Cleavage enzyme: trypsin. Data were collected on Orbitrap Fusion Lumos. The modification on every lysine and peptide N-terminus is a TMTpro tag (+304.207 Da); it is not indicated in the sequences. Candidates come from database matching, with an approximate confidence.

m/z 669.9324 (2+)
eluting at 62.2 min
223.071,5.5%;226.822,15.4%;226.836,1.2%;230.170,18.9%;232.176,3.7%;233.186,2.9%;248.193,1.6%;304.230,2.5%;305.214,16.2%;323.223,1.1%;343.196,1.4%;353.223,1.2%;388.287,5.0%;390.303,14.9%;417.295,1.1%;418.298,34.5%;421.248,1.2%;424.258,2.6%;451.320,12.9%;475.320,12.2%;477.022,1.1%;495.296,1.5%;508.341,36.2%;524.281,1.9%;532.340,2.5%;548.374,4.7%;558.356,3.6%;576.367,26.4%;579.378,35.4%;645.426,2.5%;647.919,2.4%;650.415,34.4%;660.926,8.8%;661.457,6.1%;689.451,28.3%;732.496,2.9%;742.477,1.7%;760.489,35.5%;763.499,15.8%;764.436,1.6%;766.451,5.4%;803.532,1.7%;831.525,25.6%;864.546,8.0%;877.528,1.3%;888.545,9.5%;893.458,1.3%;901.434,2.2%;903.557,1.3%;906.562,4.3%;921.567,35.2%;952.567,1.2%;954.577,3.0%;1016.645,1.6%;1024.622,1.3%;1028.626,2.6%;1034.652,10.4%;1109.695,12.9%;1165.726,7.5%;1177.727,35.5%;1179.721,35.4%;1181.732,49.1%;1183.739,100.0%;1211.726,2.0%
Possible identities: {"LGTLAAGK": "high, 99%"}
Modified residues: only the fixed ones
Chemical formula: C48[13C]14H109N11[15N]4O16
Mass error: -1.9 ppm
Intensity explained: 54%
Backbone bonds with an ion: 7 of 7
Neutral mass: 1337.850 Da
Fragment assignments:
305.214 → intact tag
343.196 → GTLA internal
390.303 → a1
418.298 → b1
451.320 → y1
475.320 → b2
508.341 → y2
548.374 → a3
558.356 → b3-H2O
576.367 → b3
579.378 → y3
650.415 → y4
660.926 → precursor-H2O^2
661.457 → a4
689.451 → b4
732.496 → a5
742.477 → b5-H2O
760.489 → b5
763.499 → y5
803.532 → a6
831.525 → b6
864.546 → y6
888.545 → b7
903.557 → y7-H2O
921.567 → y7